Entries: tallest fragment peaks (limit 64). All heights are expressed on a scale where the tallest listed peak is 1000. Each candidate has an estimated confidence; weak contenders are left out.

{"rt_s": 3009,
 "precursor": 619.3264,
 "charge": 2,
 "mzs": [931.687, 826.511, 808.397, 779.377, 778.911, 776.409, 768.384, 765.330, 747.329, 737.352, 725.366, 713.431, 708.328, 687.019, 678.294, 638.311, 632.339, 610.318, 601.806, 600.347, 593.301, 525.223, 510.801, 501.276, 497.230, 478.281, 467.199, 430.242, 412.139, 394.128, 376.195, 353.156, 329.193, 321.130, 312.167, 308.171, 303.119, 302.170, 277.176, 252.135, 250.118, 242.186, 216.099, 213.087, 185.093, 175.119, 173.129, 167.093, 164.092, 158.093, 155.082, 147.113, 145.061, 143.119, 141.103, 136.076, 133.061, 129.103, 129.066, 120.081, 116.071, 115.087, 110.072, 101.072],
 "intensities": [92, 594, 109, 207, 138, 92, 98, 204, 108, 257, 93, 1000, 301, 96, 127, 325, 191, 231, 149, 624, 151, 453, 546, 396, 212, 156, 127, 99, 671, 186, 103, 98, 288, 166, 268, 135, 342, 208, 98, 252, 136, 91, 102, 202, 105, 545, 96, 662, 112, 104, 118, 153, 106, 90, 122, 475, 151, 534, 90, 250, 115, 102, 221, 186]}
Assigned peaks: H immonium at 110.072, internal PG at 155.082, y1-NH3 at 158.093, y1 at 175.119, internal H(cam)L at 308.171, y3-NH3 at 312.167, y3 at 329.193, b3-H2O at 394.128, b3 at 412.139, y4 at 430.242, a4 at 497.230, y5 at 501.276, y9²⁺ at 510.801, b4 at 525.223, y6 at 600.347, precursor-H2O²⁺ at 610.318, b5 at 638.311, y7 at 713.431, y8 at 826.511
Leading candidate: GC(cam)H(cam)LLVATPGR
Confidence in the match: high, 85%
Alternative assignments: something unlisted, very low, 15%
Modified residues: carbamidomethylation on C2 and carbamidomethylation on H3 | Molecular formula: C52H88N18O15S | Mass error: -1.2 ppm | Bonds covered: 8 of 10 | Order not fixed by the main ion series: G1-C2, P9-G10

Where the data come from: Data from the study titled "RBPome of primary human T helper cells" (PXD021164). organism=Homo sapiens. Sample details: material: CD4+ T helper cells (TH0 culture); treatment: UV crosslinking; extract: oligo-dT RNA interactome capture eluate, RNase treated. Protease for the digest: trypsin. Instrument used: Q Exactive HF. Fragmentation used: HCD.